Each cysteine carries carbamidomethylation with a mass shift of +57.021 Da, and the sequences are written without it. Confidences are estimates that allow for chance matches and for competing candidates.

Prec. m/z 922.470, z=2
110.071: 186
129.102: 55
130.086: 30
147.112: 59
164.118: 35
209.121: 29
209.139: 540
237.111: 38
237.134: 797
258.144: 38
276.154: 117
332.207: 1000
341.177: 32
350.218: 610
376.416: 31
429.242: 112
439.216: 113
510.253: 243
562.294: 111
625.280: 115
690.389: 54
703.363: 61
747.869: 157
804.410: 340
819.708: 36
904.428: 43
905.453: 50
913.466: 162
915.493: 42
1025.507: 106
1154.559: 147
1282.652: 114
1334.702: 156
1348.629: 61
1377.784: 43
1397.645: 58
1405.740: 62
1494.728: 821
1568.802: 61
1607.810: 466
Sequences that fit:
- HVLPDKETSLVDAYEK | very high, 99%
Monoisotopic mass: 1842.9363 Da | Bonds covered: 10 of 15 | Species: Homo sapiens | Residues whose order the peaks leave open: H1-V2, P4-D5, T8-V11
Ions assigned: 110.071 -> H immonium; 129.102 -> y1-H2O; 130.086 -> y1-NH3; 147.112 -> y1; 209.139 -> a2; 237.134 -> b2; 258.144 -> y2-H2O; 276.154 -> y2; 332.207 -> b3-H2O; 350.218 -> b3; 439.216 -> y3; 510.253 -> y4; 562.294 -> b5; 625.280 -> y5; 690.389 -> b6; 703.363 -> b13^2; 747.869 -> y13^2; 804.410 -> y14^2; 913.466 -> precursor-H2O^2; 1025.507 -> y9; 1154.559 -> y10; 1282.652 -> y11; 1334.702 -> b12; 1405.740 -> b13; 1494.728 -> y13; 1568.802 -> b14; 1607.810 -> y14

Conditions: organism=Homo sapiens. Note that fragmentation was by HCD.